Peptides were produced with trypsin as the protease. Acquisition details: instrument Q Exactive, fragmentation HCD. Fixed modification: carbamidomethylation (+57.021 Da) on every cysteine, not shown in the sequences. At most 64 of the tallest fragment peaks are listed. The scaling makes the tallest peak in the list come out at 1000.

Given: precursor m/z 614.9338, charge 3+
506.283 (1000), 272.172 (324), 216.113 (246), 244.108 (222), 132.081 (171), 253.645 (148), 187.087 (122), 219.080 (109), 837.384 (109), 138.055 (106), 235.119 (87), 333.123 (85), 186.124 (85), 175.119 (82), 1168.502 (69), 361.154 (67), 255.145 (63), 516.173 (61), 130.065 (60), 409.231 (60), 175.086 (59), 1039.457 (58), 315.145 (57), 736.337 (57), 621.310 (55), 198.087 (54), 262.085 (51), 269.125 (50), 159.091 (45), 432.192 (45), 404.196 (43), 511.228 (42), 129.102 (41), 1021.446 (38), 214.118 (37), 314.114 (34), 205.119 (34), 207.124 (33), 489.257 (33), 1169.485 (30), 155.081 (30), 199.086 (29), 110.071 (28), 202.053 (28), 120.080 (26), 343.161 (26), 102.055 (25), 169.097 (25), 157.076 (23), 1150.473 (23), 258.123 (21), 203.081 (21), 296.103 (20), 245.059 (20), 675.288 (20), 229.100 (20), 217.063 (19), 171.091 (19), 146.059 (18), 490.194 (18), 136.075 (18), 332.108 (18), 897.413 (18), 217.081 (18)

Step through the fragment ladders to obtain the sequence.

Converting the precursor at m/z 614.9338 (3+) to neutral mass gives 1841.780 Da.

y series, C-terminal residue first, counted from water plus a proton (19.018):
y1 175.119: +156.101 = R
y2 272.172: +97.053 = P
y3 409.231: +137.059 = H
y4 506.283: +97.052 = P
y5 621.310: +115.027 = D
y6 736.337: +115.027 = D
y7 837.384: +101.047 = T
y? 1039.457: +202.073 = a gap consistent with A + M, or D + S
y? 1168.502: +129.045 = E
Delta mass, final y ion to intact peptide (MH+): 674.28 = residues left unassigned

b series from the N-terminal end, starting value H+ (1.007):
b2 244.108: +243.101 = a gap consistent with D + Q, or E + N, or G + W
b3 315.145: +71.037 = A
b? 675.288: +360.143 = residues left unassigned

These singly charged ions give only part of the sequence: <243.101>A<360.143>E<202.073>TDDPHPR.

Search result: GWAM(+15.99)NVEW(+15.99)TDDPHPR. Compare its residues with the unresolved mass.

The gap of 243.101 is GW, calculated 243.101.
The gap of 360.143 is M(+15.99)NV, calculated 360.147.
The gap of 202.073 is W(+15.99), calculated 202.074.
Whole peptide: calculated 1841.779 Da, measured 1841.780.

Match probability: 0.90
Peak assignments: 175.119 -> y1 +R, 272.172 -> y2 +P, 409.231 -> y3 +H, 205.119 -> y3^2, 506.283 -> y4 +P, 253.645 -> y4^2, 621.310 -> y5 +D, 736.337 -> y6 +D, 837.384 -> y7 +T, 1039.457 -> y8 +W(+15.99), 1168.502 -> y9 +E, 244.108 -> b2 +GW, 315.145 -> b3 +A, 675.288 -> b6 +M(+15.99)NV, 255.145 -> y2-NH3, 489.257 -> y4-NH3, 1021.446 -> y8-H2O, 511.228 -> y8-H2O^2, 216.113 -> a2, 186.124 -> NV-CO internal, 207.124 -> PH-CO internal, 214.118 -> NV internal, 217.081 -> TD internal, 219.080 -> AM(+15.99) internal, 235.119 -> PH internal, 258.123 -> WA internal, 262.085 -> M(+15.99)N internal, 332.108 -> TDD internal, 333.123 -> AM(+15.99)N internal, 343.161 -> NVE internal, 361.154 -> M(+15.99)NV internal, 432.192 -> AM(+15.99)NV internal, 490.194 -> M(+15.99)NVE internal, 102.055 -> E immonium, 110.071 -> H immonium, 159.091 -> W immonium